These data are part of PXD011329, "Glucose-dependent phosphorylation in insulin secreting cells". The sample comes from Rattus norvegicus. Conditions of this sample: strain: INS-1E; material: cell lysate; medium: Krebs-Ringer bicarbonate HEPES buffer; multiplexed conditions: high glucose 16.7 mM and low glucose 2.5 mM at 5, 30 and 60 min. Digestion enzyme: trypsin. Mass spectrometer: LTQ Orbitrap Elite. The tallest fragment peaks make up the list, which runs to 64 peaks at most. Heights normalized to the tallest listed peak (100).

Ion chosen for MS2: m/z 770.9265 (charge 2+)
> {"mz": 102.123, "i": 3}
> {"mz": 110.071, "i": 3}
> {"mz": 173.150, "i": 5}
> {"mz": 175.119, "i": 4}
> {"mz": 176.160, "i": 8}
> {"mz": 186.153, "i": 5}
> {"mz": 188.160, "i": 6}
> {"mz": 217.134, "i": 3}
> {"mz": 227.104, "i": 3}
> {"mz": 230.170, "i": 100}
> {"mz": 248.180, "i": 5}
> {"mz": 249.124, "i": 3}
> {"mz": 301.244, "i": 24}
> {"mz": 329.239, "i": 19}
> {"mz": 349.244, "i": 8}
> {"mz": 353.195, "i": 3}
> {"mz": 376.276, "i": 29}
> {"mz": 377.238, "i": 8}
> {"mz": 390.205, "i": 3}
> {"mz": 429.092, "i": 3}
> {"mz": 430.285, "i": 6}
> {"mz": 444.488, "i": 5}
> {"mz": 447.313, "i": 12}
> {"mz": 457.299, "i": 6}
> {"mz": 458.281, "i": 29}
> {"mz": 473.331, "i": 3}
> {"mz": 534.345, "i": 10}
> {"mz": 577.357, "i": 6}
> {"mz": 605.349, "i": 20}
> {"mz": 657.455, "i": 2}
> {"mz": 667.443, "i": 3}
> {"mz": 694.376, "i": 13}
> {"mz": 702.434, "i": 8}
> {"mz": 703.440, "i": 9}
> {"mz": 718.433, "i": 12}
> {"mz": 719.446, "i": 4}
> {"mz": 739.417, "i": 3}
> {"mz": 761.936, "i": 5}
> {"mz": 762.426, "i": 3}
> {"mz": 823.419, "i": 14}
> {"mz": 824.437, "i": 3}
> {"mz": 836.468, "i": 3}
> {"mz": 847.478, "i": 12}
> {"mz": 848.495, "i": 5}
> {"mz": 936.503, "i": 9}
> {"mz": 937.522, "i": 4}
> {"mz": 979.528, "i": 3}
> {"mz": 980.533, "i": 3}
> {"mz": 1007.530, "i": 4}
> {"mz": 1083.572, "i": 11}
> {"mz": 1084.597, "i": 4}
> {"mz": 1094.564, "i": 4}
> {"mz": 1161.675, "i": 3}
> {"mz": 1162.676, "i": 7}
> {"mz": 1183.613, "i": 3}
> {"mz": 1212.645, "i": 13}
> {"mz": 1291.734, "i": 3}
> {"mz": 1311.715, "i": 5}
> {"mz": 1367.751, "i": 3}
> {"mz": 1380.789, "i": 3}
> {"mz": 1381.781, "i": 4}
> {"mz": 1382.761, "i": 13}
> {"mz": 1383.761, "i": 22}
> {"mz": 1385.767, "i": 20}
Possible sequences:
1) (tmt)-VEFLEC(cam)SAK(tmt) (99%)
Chemical formula: C63[13C]8H115N13[15N]2O20S
Mass error: +0.8 ppm
Share of listed intensity explained: 57%
Cleavages seen: 8 of 8
Residues the ladder does not order: none
Ion assignments: y1 = 376.276; y2 = 447.313; y3 = 534.345; y4 = 694.376; y5 = 823.419; y6 = 936.503; y7 = 1083.572; b1 = 329.239; b2 = 458.281; b3 = 605.349; b4 = 718.433; b5 = 847.478; a1 = 301.244; a2 = 430.285; a3 = 577.357; EFL internal = 390.205; cleaved tag = 230.170